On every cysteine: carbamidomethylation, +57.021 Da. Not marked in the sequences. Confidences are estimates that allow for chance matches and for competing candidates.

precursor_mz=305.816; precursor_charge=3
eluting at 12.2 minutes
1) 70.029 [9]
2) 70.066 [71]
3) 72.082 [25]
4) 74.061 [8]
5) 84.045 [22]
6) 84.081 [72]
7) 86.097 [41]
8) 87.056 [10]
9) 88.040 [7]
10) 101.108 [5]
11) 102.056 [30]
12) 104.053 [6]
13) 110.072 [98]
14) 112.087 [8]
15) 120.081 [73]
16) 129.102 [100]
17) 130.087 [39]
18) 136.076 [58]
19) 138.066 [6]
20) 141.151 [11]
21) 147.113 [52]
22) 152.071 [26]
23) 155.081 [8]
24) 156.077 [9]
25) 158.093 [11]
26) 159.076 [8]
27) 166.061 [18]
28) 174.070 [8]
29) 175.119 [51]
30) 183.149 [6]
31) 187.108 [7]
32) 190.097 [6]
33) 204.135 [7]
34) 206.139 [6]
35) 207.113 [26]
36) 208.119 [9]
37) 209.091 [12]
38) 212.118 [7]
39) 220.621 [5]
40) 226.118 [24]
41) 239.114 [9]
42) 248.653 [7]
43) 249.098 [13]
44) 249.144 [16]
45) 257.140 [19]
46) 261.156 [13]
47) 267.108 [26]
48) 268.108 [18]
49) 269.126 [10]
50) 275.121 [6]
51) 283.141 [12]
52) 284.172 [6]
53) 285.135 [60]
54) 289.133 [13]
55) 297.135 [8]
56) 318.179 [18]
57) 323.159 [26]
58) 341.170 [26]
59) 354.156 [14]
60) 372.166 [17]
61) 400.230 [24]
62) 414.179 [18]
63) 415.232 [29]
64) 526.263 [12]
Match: SFHEPGNK
Match confidence: 0.99
Elemental formula: C40H58N12O13
Bond coverage: 6 of 7
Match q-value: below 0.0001
Measured neutral mass: 914.426 Da
Fragment annotation: 70.066 imm(P), 74.061 y1++, 84.045 imm(E-H2O), 84.081 imm(K-NH3), 87.056 imm(N), 101.108 imm(K), 102.056 imm(E), 110.072 imm(H), 120.081 imm(F), 129.102 y1-H2O+, 130.087 y1-NH3+, 147.113 y1+, 207.113 a2+, 208.119 y4++, 261.156 y2+, 269.126 PGN internal, 318.179 y3+, 341.170 y6++, 354.156 b3-H2O+, 372.166 b3+, 414.179 FHE internal, 415.232 y4+, 526.263 y5-H2O+

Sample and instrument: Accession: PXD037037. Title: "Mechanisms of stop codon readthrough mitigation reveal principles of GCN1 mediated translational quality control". Organisms in this study: Caenorhabditis elegans and Homo sapiens. Enzyme used for proteolysis: trypsin. Mass spectrometer: Q Exactive HF. Fragmentation method: HCD.